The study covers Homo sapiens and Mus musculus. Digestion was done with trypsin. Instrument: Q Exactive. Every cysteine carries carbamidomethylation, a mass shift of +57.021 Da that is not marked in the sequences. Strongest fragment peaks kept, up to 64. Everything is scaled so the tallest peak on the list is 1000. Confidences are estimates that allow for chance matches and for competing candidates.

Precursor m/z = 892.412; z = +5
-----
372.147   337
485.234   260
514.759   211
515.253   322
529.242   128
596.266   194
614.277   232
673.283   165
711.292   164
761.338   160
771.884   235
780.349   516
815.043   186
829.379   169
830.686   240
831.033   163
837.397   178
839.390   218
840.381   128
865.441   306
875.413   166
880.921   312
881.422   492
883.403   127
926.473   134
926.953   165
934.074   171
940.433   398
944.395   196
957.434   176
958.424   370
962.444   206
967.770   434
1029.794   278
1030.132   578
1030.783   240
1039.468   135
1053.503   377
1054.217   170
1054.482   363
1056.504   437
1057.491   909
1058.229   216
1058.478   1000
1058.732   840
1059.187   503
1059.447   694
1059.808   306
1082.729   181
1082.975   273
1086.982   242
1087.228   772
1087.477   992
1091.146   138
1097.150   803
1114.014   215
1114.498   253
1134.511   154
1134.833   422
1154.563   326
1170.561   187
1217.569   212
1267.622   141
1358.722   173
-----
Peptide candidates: unassigned
Neutral mass: 4457.024 Da